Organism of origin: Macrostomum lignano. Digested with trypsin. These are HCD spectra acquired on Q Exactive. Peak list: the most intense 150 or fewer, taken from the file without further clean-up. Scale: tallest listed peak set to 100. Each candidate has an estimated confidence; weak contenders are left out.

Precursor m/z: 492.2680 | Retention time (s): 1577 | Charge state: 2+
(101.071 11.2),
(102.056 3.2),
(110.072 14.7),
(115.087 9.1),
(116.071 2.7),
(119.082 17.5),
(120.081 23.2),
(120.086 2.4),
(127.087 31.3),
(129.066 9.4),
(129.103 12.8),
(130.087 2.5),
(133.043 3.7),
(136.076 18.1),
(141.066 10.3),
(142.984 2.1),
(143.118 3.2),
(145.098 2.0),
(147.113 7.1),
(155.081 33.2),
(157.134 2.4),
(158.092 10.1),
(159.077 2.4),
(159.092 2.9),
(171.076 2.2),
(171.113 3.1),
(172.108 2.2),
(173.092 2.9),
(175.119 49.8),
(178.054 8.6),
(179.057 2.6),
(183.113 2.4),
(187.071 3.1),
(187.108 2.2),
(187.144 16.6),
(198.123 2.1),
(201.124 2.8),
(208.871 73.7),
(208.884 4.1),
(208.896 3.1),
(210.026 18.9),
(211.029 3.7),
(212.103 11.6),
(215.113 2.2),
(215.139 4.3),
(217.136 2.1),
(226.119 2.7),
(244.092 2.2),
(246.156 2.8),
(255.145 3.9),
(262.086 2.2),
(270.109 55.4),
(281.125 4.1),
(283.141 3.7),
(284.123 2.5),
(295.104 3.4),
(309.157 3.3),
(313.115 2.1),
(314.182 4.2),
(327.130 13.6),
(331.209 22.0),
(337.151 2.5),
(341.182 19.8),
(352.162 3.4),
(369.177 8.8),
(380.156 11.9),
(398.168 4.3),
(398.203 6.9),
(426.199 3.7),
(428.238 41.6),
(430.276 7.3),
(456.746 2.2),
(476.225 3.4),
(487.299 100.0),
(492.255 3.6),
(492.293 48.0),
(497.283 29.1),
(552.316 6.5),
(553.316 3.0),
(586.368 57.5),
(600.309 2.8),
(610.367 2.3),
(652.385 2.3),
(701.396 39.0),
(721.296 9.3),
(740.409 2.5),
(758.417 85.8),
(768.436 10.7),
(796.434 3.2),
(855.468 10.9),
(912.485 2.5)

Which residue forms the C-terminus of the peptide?
R (arginine).

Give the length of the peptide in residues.
Length: 11 residues.

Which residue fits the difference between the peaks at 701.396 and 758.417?
Measured gap 57.021 versus residue mass 57.021: a match to glycine (G).

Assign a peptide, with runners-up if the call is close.
AGPGDVGVGVR
How sure: very strong

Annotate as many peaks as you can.
ion	m/z
y1	175.119
y3	331.209
y4	430.276
y5	487.299
y6	586.368
y7	701.396
y8	758.417
y9	855.468
y9++	428.238
y10	912.485
y10++	456.746
b2	129.066
b3	226.119
b4	283.141
b5	398.168
y1-NH3	158.092
y3-NH3	314.182
y8-H2O	740.409
b5-H2O	380.156
a2	101.071
a3	198.123
a4	255.145
int(GP-CO)	127.087
int(GP)	155.081
int(GPG)	212.103
int(PGD)	270.109
int(GPGD)	327.130
int(PGDV)	369.177
int(PGDVG)	426.199

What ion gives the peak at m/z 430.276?
The m/z 430.276 peak is y4, meaning the last 4 residues (VGVR), charge 1+.

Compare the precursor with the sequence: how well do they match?
Calculated m/z 492.2671 implies an error of +1.9 ppm.